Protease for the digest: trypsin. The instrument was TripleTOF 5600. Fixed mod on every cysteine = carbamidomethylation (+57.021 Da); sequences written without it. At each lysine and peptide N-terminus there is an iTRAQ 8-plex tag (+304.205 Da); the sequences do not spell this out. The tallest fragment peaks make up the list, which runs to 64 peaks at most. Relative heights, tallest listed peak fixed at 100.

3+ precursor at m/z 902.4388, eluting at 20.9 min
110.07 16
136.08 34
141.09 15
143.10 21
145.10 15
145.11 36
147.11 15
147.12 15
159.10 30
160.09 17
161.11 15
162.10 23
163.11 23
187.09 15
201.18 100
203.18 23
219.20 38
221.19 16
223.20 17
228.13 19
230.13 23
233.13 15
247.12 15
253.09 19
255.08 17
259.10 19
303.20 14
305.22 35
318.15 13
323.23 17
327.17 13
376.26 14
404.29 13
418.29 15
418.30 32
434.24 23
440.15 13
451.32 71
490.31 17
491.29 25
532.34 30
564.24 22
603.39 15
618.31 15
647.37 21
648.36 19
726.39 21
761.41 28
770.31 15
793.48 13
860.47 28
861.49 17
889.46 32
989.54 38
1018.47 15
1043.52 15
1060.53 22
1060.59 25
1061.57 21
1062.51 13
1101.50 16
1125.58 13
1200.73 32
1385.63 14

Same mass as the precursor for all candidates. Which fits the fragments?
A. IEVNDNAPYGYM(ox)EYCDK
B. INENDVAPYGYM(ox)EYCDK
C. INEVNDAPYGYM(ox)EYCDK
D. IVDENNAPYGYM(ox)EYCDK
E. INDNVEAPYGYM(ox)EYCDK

Answer: E

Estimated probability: 0.99
Explained peaks: 451.32 -> y1 +K, 726.39 -> y3 +CD, 889.46 -> y4 +Y, 1018.47 -> y5 +E, 418.30 -> b1 +I, 532.34 -> b2 +N, 647.37 -> b3 +D, 761.41 -> b4 +N, 860.47 -> b5 +V, 1043.52 -> b7-NH3, 318.15 -> int(PYG), 136.08 -> Y immonium